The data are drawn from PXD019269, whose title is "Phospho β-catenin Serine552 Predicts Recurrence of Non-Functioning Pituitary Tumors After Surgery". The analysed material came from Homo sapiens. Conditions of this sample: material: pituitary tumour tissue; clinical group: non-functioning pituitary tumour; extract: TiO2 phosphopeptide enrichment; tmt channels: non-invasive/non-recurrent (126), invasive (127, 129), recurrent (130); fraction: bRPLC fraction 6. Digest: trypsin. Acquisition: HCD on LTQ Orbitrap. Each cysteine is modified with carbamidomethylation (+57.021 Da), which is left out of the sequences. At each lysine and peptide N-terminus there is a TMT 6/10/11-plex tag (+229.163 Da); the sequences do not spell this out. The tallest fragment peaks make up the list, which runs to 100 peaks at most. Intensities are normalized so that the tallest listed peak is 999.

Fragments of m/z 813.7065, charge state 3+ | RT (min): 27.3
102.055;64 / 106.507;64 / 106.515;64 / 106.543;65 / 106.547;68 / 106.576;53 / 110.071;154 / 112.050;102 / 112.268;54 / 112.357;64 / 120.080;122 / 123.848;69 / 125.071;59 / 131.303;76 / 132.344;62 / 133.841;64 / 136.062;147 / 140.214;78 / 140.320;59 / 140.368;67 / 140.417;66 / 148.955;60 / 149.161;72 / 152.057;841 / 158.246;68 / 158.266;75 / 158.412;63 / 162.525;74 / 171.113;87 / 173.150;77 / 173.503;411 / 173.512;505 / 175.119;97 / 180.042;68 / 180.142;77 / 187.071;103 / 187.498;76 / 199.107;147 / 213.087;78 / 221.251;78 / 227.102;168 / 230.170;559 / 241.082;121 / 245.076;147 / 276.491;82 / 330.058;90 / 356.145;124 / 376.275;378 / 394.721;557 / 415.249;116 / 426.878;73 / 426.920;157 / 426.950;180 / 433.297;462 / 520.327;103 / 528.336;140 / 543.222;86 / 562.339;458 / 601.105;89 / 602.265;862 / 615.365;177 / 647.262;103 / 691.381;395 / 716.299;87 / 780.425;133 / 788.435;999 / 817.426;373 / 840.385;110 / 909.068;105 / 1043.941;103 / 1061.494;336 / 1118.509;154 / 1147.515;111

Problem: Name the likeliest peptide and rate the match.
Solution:
* ANLSSDEDGSSDDEPEEGK (99%)

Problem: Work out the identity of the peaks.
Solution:
102.055,immonium E
230.170,intact tag
356.145,internal EPE
376.275,y1+
394.721,y5++
415.249,b2+
433.297,y2+
528.336,b3+
562.339,y3+
615.365,b4+
691.381,y4+
788.435,y5+
817.426,b6+
1061.494,b8+
1118.509,b9+

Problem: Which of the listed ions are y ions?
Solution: y1, y2, y3, y4 and y5.